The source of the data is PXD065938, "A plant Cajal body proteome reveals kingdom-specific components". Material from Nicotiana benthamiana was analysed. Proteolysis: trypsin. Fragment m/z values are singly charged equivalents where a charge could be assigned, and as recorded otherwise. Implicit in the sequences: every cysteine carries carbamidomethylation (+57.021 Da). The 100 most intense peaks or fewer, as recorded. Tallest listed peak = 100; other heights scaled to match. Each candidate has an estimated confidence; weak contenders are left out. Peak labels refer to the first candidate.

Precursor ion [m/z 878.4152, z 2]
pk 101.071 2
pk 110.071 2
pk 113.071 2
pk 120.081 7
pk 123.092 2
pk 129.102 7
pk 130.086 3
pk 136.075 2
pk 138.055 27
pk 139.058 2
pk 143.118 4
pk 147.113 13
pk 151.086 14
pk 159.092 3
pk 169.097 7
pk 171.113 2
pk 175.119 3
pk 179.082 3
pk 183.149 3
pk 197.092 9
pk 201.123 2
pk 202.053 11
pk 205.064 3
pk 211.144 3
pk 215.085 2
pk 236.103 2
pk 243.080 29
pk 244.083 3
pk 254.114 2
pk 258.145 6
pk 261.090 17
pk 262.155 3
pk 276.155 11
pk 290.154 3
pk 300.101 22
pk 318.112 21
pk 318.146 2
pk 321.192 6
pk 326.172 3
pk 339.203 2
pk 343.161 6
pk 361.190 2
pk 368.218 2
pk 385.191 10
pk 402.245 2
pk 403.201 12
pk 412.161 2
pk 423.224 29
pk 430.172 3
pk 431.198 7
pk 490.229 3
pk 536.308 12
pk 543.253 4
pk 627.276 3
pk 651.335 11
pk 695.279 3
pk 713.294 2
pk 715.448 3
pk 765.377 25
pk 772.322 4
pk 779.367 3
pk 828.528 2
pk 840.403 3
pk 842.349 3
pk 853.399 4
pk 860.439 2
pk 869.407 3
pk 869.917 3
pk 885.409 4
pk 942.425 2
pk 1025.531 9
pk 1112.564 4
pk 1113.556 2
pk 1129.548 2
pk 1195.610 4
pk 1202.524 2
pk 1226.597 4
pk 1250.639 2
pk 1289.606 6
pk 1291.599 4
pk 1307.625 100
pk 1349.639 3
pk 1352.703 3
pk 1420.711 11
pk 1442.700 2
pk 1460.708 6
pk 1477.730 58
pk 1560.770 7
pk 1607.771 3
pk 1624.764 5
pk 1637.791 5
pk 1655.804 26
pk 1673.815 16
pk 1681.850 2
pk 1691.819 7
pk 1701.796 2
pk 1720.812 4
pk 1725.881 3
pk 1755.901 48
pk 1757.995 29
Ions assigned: no assignments
Best hit: no confident match